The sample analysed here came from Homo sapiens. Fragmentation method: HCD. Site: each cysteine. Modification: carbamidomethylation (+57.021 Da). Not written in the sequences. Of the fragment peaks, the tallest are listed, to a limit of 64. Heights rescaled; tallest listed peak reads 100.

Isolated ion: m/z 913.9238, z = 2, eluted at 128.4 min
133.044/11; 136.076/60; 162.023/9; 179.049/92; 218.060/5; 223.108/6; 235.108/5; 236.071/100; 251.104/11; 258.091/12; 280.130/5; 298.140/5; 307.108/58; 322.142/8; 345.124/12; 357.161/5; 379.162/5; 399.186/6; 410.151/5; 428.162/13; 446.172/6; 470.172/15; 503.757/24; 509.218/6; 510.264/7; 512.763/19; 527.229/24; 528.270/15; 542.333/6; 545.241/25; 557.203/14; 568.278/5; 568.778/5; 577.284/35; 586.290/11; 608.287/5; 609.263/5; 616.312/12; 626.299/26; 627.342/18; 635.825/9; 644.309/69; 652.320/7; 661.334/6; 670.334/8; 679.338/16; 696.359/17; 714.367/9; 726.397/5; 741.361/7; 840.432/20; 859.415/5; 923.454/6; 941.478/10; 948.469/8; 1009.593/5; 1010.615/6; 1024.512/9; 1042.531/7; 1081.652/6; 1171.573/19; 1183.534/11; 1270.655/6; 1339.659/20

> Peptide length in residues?
It contains 17 residues.

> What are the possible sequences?
VPCSTVPVTTEVSYAGC, probability 98%

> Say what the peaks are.
179.049 -> y1, 236.071 -> y2, 307.108 -> y3, 470.172 -> y4, 557.203 -> y5, 1183.534 -> y11, 357.161 -> b3, 545.241 -> b5, 644.309 -> b6, 741.361 -> b7, 840.432 -> b8, 941.478 -> b9, 1042.531 -> b10, 1171.573 -> b11, 218.060 -> y2-H2O, 527.229 -> b5-H2O, 626.299 -> b6-H2O, 1024.512 -> b10-H2O, 1339.659 -> b13-H2O, 616.312 -> a6, 223.108 -> int. SY-CO, 235.108 -> int. YA, 251.104 -> int. SY, 258.091 -> int. PC, 322.142 -> int. SYA, 345.124 -> int. PCS, 379.162 -> int. SYAG, 446.172 -> int. PCST, 528.270 -> int. PVTTE, 627.342 -> int. PVTTEV, 133.044 -> imm C(cam), 136.076 -> imm Y

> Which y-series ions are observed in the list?
y1, y2, y3, y4, y5 and y11.

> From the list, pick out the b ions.
b3, b5, b6, b7, b8, b9, b10 and b11.

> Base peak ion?
The identity of the m/z 236.071 peak is y2: the last 2 residues (GC), charge 1+.